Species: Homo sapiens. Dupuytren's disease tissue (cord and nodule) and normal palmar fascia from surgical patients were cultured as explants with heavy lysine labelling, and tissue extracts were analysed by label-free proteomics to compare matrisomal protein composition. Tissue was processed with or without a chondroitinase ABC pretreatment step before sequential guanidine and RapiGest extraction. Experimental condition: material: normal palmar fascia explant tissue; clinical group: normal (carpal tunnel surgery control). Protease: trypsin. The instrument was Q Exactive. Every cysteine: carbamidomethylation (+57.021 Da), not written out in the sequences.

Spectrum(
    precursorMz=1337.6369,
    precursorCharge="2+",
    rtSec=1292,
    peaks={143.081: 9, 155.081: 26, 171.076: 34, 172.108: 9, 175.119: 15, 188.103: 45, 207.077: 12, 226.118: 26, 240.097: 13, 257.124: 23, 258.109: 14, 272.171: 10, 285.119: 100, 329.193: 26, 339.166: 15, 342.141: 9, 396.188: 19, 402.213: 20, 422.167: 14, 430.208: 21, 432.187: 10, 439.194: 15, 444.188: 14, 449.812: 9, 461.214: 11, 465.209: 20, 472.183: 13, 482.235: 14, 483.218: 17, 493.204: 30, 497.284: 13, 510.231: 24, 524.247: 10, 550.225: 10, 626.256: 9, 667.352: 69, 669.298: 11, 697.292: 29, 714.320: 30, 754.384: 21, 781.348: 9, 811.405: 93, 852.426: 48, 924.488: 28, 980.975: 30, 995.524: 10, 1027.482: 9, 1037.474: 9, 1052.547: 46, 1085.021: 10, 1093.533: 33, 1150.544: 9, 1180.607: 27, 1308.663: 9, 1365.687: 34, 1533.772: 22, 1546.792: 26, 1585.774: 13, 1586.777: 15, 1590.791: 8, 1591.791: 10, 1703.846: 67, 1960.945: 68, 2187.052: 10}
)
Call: GFP(ox)GNPGAP(ox)GSP(ox)GPAGQQGAIGSP(ox)GPAGPR
ID confidence: moderate, 70%
Alternatives: other (very low, 30%)
Measured neutral mass: 2673.259 Da
Matched peaks: internal-P(ox)GN = 285.119, y9 = 811.405, y7 = 667.352, y22 = 1960.945, y19 = 1703.846, y19^2 = 852.426, y12 = 1052.547, internal-P(ox)G = 171.076, y15 = 1365.687, y25^2 = 1093.533, y22^2 = 980.975, b8 = 714.320, b8-17 = 697.292, y10 = 924.488, y13 = 1180.607, internal-PGA = 226.118, internal-PG = 155.081, y3 = 329.193, internal-P(ox)GNPGA = 510.231, internal-QQ = 257.124, y17 = 1533.772, y8 = 754.384, internal-PGAP(ox)G = 396.188, internal-PGAP(ox)GS = 483.218, internal-PGAP(ox) = 339.166, y1 = 175.119, internal-P(ox)GNPG = 439.194, internal-PAGQQ = 482.235, internal-P(ox)GS = 258.109, y5 = 497.284, b5-17 = 472.183, internal-P(ox)GS-18 = 240.097, y2 = 272.171, y18 M+1 = 1591.791, internal-FP(ox)GN = 432.187, y25-17^2 = 1085.021, internal-P(ox)GPAGQ = 524.247, y11 = 995.524, internal-P(ox)G-28 = 143.081, y14 = 1308.663, b7-17 = 626.256, y26^2 = 1150.544, y18 = 1590.791